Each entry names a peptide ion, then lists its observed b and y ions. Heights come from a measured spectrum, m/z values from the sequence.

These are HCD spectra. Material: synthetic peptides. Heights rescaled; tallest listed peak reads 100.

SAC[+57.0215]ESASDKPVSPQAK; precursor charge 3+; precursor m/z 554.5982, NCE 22
• <147.113, 1> "y_1+"
• <159.076, 29> "b_2+"
• <319.107, 9> "b_3+"
• <363.711, 8> "y_7++"
• <427.758, 3> "y_8++"
• <443.261, 1> "y_4+"
• <448.150, 5> "b_4+"
• <468.690, 2> "b_9++"
• <485.272, 1> "y_9++"
• <517.216, 1> "b_10++"
• <528.788, 7> "y_10++"
• <530.293, 3> "y_5+"
• <535.182, 2> "b_5+"
• <564.306, 10> "y_11++"
• <566.751, 1> "b_11++"
• <606.219, 2> "b_6+"
• <607.822, 27> "y_12++"
• <629.362, 1> "y_6+"
• <672.344, 41> "y_13++"
• <726.414, 7> "y_7+"
• <752.359, 100> "y_14++"
• <787.878, 3> "y_15++"
• <808.278, 1> "b_8+"
• <936.373, 2> "b_9+"

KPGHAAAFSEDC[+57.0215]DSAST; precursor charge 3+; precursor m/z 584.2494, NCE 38
• <120.066, 100> "y_1+"
• <207.098, 65> "y_2+"
• <210.621, 4> "b_4++"
• <226.155, 12> "b_2+"
• <246.140, 13> "b_5++"
• <281.658, 26> "b_6++"
• <283.176, 3> "b_3+"
• <317.177, 23> "b_7++"
• <365.167, 3> "y_4+"
• <390.711, 21> "b_8++"
• <420.235, 25> "b_4+"
• <434.227, 43> "b_9++"
• <491.272, 14> "b_5+"
• <498.749, 19> "b_10++"
• <556.262, 28> "b_11++"
• <562.310, 22> "b_6+"
• <633.347, 54> "b_7+"
• <636.277, 5> "b_12++"
• <693.791, 7> "b_13++"
• <737.307, 2> "b_14++"
• <780.415, 35> "b_8+"
• <867.447, 13> "b_9+"
• <996.490, 11> "b_10+"
• <1111.517, 16> "b_11+"

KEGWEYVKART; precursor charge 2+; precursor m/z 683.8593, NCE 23
• <120.066, 11> "y_1+"
• <258.145, 14> "b_2+"
• <347.204, 11> "y_3+"
• <475.299, 20> "y_4+"
• <501.246, 12> "b_4+"
• <555.291, 54> "y_9++"
• <574.367, 9> "y_5+"
• <619.812, 100> "y_10++"
• <624.330, 68> "b_10++"
• <737.430, 38> "y_6+"
• <793.352, 10> "b_6+"
• <866.473, 32> "y_7+"
• <892.420, 15> "b_7+"
• <1109.574, 50> "y_9+"
• <1238.616, 24> "y_10+"

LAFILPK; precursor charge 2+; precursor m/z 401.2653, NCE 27
• <147.113, 26> "y_1+"
• <185.128, 66> "b_2+"
• <244.166, 94> "y_2+"
• <357.250, 41> "y_3+"
• <617.402, 100> "y_5+"
• <688.439, 83> "y_6+"

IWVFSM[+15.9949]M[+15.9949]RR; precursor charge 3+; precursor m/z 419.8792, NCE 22
• <175.119, 1> "y_1+"
• <300.171, 16> "b_2+"
• <356.665, 1> "y_5++"
• <399.239, 1> "b_3+"
• <430.199, 14> "y_6++"
• <479.733, 100> "y_7++"
• <572.773, 57> "y_8++"

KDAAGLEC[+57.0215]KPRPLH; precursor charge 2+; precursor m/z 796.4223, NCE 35
• <156.077, 100> "y_1+"
• <244.129, 23> "b_2+"
• <315.166, 25> "b_3+"
• <366.214, 19> "y_3+"
• <386.203, 14> "b_4+"
• <443.225, 8> "b_5+"
• <556.309, 16> "b_6+"
• <603.824, 14> "y_10++"
• <619.367, 83> "y_5+"
• <639.343, 14> "y_11++"
• <674.861, 48> "y_12++"
• <685.352, 11> "b_7+"
• <718.888, 13> "b_13++"
• <732.375, 30> "y_13++"
• <747.462, 17> "y_6+"
• <845.382, 10> "b_8+"
• <907.493, 51> "y_7+"
• <973.477, 14> "b_9+"
• <1036.536, 59> "y_8+"
• <1149.620, 18> "y_9+"
• <1206.641, 50> "y_10+"
• <1226.631, 7> "b_11+"
• <1277.678, 18> "y_11+"
• <1348.715, 13> "y_12+"
• <1463.742, 11> "y_13+"

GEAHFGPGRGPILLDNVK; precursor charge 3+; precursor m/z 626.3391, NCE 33
• <147.113, 100> "y_1+"
• <187.071, 34> "b_2+"
• <198.087, 5> "b_4++"
• <246.181, 17> "y_2+"
• <258.108, 8> "b_3+"
• <360.224, 23> "y_3+"
• <395.167, 42> "b_4+"
• <456.282, 15> "y_8++"
• <475.251, 14> "y_4+"
• <542.236, 28> "b_5+"
• <588.335, 15> "y_5+"
• <588.799, 11> "b_12++"
• <639.880, 16> "y_12++"
• <645.341, 26> "b_13++"
• <668.391, 87> "y_13++"
• <701.883, 8> "b_14++"
• <741.925, 83> "y_14++"
• <759.397, 49> "b_15++"
• <810.454, 19> "y_15++"
• <816.418, 47> "b_16++"
• <845.973, 11> "y_16++"

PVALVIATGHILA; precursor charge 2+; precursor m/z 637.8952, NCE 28
• <197.128, 79> "b_2+"
• <203.139, 10> "y_2+"
• <268.166, 100> "b_3+"
• <316.223, 3> "y_3+"
• <381.250, 96> "b_4+"
• <453.282, 8> "y_4+"
• <480.287, 88> "b_10++"
• <510.303, 13> "y_5+"
• <536.829, 88> "b_11++"
• <611.351, 24> "y_6+"
• <664.439, 11> "b_7+"
• <682.388, 40> "y_7+"
• <765.487, 3> "b_8+"
• <795.472, 70> "y_8+"
• <822.508, 2> "b_9+"
• <894.541, 48> "y_9+"
• <959.567, 16> "b_10+"
• <1007.625, 22> "y_10+"
• <1072.651, 13> "b_11+"
• <1078.662, 57> "y_11+"
• <1177.730, 6> "y_12+"

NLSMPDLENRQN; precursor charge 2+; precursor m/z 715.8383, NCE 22
• <228.134, 36> "b_2+"
• <315.166, 14> "b_3+"
• <417.220, 2> "y_3+"
• <446.207, 8> "b_4+"
• <493.239, 18> "y_8++"
• <531.263, 5> "y_4+"
• <558.759, 11> "y_9++"
• <602.275, 18> "y_10++"
• <649.812, 11> "b_11++"
• <658.817, 5> "y_11++"
• <660.306, 5> "y_5+"
• <888.417, 2> "y_7+"
• <985.470, 100> "y_8+"
• <1116.510, 14> "y_9+"
• <1170.557, 6> "b_10+"
• <1203.542, 28> "y_10+"

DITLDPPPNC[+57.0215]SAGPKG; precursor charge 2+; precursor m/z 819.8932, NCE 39
• <204.134, 15> "y_2+"
• <229.118, 85> "b_2+"
• <301.187, 10> "y_3+"
• <330.166, 100> "b_3+"
• <358.208, 20> "y_4+"
• <492.732, 54> "y_10++"
• <516.278, 12> "y_6+"
• <541.258, 26> "y_11++"
• <676.308, 16> "y_7+"
• <887.404, 67> "y_9+"
• <984.457, 100> "y_10+"
• <1081.510, 82> "y_11+"

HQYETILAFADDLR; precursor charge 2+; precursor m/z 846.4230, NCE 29
• <175.119, 6> "y_1+"
• <266.125, 100> "b_2+"
• <288.203, 63> "y_2+"
• <403.230, 16> "y_3+"
• <429.188, 16> "b_3+"
• <443.227, 1> "b_7++"
• <518.257, 5> "y_4+"
• <552.280, 2> "b_9++"
• <558.231, 16> "b_4+"
• <589.294, 13> "y_5+"
• <659.278, 8> "b_5+"
• <736.362, 24> "y_6+"
• <772.362, 13> "b_6+"
• <777.894, 6> "y_13++"
• <807.400, 36> "y_7+"
• <885.446, 13> "b_7+"
• <920.484, 42> "y_8+"
• <956.484, 10> "b_8+"
• <1033.568, 16> "y_9+"
• <1103.552, 5> "b_9+"
• <1134.615, 23> "y_10+"
• <1174.589, 2> "b_10+"
• <1263.658, 25> "y_11+"
• <1289.616, 3> "b_11+"
• <1404.643, 12> "b_12+"
• <1426.721, 88> "y_12+"
• <1517.727, 1> "b_13+"
• <1554.780, 15> "y_13+"

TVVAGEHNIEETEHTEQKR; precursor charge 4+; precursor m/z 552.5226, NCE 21
• <175.119, 1> "y_1+"
• <201.123, 18> "b_2+"
• <300.192, 3> "b_3+"
• <371.229, 1> "b_4+"
• <399.714, 1> "y_6++"
• <505.246, 1> "y_12+++"
• <514.760, 1> "y_8++"
• <550.933, 1> "y_13+++"
• <579.281, 1> "y_9++"
• <612.954, 5> "y_15+++"
• <636.633, 16> "y_16+++"
• <643.802, 1> "y_10++"
• <669.656, 100> "y_17+++"
• <702.679, 2> "y_18+++"
• <757.366, 1> "y_12++"
• <825.895, 1> "y_13++"
• <918.927, 1> "y_15++"

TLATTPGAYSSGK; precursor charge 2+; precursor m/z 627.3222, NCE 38
• <147.113, 20> "y_1+"
• <204.134, 10> "y_2+"
• <215.139, 79> "b_2+"
• <286.176, 14> "b_3+"
• <291.166, 13> "y_3+"
• <378.198, 31> "y_4+"
• <383.690, 14> "y_8++"
• <541.262, 25> "y_5+"
• <612.299, 10> "y_6+"
• <669.320, 15> "y_7+"
• <766.373, 100> "y_8+"
• <867.421, 18> "y_9+"
• <968.468, 18> "y_10+"
• <1039.505, 23> "y_11+"

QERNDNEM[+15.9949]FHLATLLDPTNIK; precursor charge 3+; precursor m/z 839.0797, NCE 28
• <147.113, 12> "y_1+"
• <260.197, 8> "y_2+"
• <572.340, 100> "y_5+"
• <643.279, 9> "b_5+"
• <659.267, 41> "b_10++"
• <715.810, 24> "b_11++"
• <751.328, 26> "b_12++"
• <800.451, 8> "y_7+"
• <801.852, 14> "b_13++"
• <858.394, 10> "b_14++"
• <913.535, 7> "y_8+"
• <914.936, 7> "b_15++"
• <972.449, 72> "b_16++"
• <1014.583, 21> "y_9+"
• <1071.500, 8> "b_18++"
• <1085.620, 25> "y_10+"
• <1128.521, 10> "b_19++"
• <1180.469, 13> "b_9+"
• <1198.704, 13> "y_11+"